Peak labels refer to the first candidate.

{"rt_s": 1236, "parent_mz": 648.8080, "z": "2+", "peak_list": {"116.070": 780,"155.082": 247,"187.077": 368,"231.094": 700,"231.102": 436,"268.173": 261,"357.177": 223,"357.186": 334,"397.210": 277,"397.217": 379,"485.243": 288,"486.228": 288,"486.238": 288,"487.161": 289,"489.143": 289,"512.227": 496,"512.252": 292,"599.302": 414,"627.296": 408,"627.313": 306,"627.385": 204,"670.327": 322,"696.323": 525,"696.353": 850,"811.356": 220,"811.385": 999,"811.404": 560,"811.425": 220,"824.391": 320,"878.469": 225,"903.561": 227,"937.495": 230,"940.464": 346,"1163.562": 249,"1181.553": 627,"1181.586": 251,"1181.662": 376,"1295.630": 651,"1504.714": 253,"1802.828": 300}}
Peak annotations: y1 +P at 116.07 | y2 +D at 231.09 | y6 at 627.30 | y8 +PS at 811.39 | y9 +E at 940.46 | y12 +AGL at 1181.59 | b2 +DA at 187.08 | b4 +GL at 357.18 | b5 +E at 486.23 | b7 +PS at 670.33 | b9 +PG at 824.39 | b10 +L at 937.50 | b12 +ED at 1181.55 | y5-H2O at 512.23 | y7-H2O at 696.32 | b12-H2O at 1163.56 | internal-PG at 155.08 | internal-PGL at 268.17 | internal-GLEP at 397.22
Suggested sequence: DAGLEPSPGLEDP (99%)
Molecular formula: C55H85N13O23; Monoisotopic mass: 1295.5881 Da; Bond coverage: 9 of 12; Protein: Interleukin-21 receptor (IL21R, Q9HBE5); Location: 405-417; Species: Homo sapiens; Stretches of unproven order: G3-L4, P6-S7, P8-G9

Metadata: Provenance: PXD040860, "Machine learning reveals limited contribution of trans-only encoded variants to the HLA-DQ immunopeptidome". The sample material stems from Homo sapiens. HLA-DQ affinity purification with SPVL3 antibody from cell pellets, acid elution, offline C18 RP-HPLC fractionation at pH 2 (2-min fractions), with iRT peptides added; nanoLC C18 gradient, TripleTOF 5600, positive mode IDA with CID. Sample details: run type: fraction series; strain: IHW09075; material: HLA-homozygous B lymphoblastoid cells; medium: RPMI with 15% fetal bovine serum and sodium pyruvate; extract: HLA-DQ-bound peptides (SPVL3 antibody affinity eluate); fraction: RP-HPLC fraction 19. No protease was added before measurement. Spectra were acquired on TripleTOF 5600.